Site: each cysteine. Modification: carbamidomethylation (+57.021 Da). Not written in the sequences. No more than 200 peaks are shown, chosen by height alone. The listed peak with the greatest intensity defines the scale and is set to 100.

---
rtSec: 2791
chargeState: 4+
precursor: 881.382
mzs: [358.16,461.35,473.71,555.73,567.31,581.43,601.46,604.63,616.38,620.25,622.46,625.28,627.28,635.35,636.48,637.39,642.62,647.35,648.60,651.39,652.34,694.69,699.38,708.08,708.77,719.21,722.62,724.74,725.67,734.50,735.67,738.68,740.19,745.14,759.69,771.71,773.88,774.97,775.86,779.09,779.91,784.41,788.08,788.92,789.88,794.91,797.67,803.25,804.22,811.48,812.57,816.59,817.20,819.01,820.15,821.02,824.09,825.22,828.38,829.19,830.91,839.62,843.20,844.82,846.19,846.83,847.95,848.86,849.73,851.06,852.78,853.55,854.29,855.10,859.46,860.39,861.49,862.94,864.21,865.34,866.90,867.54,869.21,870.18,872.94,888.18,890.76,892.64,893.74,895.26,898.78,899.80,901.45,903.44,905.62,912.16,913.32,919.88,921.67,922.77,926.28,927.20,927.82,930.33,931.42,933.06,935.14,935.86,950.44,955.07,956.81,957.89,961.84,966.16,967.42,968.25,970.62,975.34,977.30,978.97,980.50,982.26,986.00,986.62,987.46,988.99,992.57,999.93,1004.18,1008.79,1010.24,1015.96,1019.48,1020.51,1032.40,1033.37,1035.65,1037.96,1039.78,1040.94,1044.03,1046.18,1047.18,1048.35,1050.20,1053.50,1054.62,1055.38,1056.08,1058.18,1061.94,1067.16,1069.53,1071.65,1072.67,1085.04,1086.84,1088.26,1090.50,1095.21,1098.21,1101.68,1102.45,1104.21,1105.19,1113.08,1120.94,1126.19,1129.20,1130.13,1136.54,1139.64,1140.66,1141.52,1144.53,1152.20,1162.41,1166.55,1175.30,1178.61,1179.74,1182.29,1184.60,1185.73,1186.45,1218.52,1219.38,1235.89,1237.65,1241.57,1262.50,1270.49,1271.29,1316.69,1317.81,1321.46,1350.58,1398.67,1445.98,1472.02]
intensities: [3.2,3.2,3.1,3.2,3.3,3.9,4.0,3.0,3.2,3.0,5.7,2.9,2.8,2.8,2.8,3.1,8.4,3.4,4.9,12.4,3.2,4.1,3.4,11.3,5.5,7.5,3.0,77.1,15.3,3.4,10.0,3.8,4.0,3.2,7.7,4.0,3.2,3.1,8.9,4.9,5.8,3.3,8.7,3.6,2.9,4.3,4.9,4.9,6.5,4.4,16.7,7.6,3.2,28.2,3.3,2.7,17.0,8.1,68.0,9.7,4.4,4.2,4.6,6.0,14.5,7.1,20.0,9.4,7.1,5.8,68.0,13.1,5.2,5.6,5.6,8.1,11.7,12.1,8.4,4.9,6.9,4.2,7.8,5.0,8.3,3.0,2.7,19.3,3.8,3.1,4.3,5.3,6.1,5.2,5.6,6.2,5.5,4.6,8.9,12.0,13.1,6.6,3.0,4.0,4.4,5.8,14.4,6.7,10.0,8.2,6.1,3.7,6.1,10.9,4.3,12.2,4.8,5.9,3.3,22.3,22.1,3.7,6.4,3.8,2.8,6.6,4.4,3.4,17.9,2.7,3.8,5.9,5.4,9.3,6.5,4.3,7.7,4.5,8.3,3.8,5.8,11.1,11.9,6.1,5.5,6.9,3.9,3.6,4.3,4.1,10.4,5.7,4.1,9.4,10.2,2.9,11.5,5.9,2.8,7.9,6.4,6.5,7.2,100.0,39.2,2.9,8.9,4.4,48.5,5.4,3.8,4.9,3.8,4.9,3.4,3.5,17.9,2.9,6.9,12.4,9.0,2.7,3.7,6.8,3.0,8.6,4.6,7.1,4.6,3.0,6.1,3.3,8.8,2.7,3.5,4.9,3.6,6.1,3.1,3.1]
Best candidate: not identified
Observed mass: 3521.499 Da

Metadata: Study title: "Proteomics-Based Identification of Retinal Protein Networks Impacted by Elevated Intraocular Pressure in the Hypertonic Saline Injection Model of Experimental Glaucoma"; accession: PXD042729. The sample under study is from Rattus norvegicus. Sample details: strain: Brown Norway; material: retina; health: ocular hypertension; treatment: hypertonic saline episcleral vein injection; time: 3 weeks after ocular hypertension. Protease: trypsin. Which instrument? LTQ Orbitrap Velos. Fragment m/z values are accurate only to about 0.5.